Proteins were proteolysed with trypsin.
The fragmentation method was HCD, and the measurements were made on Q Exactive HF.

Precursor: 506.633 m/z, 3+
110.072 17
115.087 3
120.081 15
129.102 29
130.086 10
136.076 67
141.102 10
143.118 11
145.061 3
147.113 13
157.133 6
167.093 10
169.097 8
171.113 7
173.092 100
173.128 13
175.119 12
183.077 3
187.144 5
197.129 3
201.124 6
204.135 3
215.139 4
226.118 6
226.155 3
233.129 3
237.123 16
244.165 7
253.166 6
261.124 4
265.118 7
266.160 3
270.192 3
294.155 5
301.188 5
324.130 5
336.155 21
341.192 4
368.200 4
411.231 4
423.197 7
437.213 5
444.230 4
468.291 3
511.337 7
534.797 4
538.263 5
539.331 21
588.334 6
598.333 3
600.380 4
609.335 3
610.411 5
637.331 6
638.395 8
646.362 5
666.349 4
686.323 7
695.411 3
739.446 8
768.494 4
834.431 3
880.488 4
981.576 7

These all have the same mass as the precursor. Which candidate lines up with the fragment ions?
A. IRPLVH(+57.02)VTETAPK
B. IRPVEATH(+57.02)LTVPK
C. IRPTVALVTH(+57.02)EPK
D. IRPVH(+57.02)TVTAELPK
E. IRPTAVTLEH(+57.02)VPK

E
Per candidate, the matched b and y ions number 3 for A, 4 for B, 6 for C, 3 for D and 11 for E.

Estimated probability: 85%
Matched peaks: 110.072 [imm. H], 129.102 [y1-H2O+], 130.086 [y1-NH3+], 147.113 [y1+], 175.119 [b3-H2O++], 226.155 [y2-H2O+], 244.165 [y2+], 253.166 [b2-NH3+], 270.192 [b2+], 423.197 [EH(+57.02)V internal], 437.213 [LEH(+57.02) internal], 468.291 [b4+], 511.337 [a5+], 538.263 [TLEH(+57.02) internal], 539.331 [b5+], 588.334 [b10++], 638.395 [b6+], 666.349 [y5+], 739.446 [b7+], 880.488 [y7+], 981.576 [b9+]